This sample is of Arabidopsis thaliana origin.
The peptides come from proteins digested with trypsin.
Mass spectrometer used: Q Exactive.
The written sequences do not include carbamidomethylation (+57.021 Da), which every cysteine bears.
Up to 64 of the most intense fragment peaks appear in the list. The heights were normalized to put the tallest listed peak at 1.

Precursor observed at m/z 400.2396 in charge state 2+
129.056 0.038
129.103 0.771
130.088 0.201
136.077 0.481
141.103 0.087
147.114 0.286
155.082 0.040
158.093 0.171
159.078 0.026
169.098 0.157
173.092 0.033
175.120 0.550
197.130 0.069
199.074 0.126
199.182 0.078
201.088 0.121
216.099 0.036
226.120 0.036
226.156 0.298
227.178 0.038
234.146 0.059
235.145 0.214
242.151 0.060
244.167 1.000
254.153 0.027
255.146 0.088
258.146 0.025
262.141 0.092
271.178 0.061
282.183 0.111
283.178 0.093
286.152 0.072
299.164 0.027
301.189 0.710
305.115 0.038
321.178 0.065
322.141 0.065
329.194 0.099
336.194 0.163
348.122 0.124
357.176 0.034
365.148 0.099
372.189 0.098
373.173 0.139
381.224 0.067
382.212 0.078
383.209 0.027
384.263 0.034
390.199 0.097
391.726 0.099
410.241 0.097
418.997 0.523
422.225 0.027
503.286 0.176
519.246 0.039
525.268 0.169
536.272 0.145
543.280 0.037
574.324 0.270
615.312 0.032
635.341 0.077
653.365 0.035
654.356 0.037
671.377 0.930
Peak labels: y1-18 (129.10); y1-17 (130.09); y1 (147.11); b4-17^2+ (197.13); b2 (226.16); y2 (262.14); internal-PAL (282.18); y6^2+ (336.19); y3-18 (372.19); y3-17 (373.17); y3 (390.20); parent-17^2+ (391.73); internal-PALQ (410.24); y4 (503.29); internal-PALQD (525.27); y5 (574.32); b6 (653.37); y6-17 (654.36); y6 (671.38)
Likeliest peptide: KPALQDK - 0.99
Share of listed intensity explained: 41%
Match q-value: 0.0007
Order taken from the database: none